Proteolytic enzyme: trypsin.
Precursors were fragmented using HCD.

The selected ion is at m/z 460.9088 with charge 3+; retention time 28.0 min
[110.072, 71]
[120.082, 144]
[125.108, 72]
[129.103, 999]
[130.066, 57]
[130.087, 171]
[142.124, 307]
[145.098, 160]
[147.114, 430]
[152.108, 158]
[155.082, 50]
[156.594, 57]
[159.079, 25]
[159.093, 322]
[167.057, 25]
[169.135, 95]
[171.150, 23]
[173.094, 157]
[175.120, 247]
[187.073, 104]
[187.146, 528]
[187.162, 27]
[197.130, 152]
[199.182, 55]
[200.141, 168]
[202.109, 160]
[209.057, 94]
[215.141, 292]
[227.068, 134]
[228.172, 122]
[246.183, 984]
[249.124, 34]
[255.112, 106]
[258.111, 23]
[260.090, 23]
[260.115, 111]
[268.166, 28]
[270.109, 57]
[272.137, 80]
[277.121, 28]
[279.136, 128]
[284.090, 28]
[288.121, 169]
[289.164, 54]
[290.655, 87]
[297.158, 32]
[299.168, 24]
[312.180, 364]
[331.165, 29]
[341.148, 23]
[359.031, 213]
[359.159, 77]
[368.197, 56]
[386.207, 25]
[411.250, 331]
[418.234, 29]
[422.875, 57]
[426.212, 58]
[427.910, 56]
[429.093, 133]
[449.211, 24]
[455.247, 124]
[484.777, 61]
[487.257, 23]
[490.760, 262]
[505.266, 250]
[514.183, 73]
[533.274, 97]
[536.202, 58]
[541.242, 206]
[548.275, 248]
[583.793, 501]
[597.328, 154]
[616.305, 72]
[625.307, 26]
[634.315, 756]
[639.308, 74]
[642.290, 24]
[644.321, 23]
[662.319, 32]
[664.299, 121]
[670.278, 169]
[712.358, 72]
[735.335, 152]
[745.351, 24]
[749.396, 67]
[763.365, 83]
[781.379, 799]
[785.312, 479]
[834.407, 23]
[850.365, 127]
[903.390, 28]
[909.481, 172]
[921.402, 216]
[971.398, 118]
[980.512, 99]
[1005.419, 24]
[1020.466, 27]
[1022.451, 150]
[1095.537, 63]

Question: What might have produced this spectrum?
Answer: {"LTADAKFESGDVK": "99%"}

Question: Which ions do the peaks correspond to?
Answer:
  147.11 y(1)
  246.18 y(2)
  418.23 y(4)
  505.27 y(5)
  634.32 y(6)
  781.38 y(7)
  909.48 y(8)
  980.51 y(9)
  490.76 y(9)++
  1095.54 y(10)
  548.28 y(10)++
  583.79 y(11)++
  215.14 b(2)
  129.10 y(1)-H2O
  130.09 y(1)-NH3
  228.17 y(2)-H2O
  487.26 y(5)-H2O
  616.31 y(6)-H2O
  763.37 y(7)-H2O
  625.31 y(12)-H2O++
  197.13 b(2)-H2O
  268.17 b(3)-H2O
  187.15 a(2)
  145.10 int TA-CO
  155.08 int TA-H2O
  159.08 int AD-CO
  173.09 int TA
  187.07 int AD
  200.14 int AK
  249.12 int FE-CO
  258.11 int ADA
  260.09 int SGD
  270.11 int TAD-H2O
  277.12 int FE
  288.12 int TAD
  359.16 int TADA
  386.21 int ADAK
  120.08 Imm-F
Probable second peptide in the scan: DRPGDEDWVHR (3+), giving y(1) 175.12, b(2) 272.14, y(2) 312.18, y(3) 411.25, b(4) 426.21, b(5) 541.24, y(4) 597.33, y(5) 712.36, b(7) 785.31, b(8) 971.40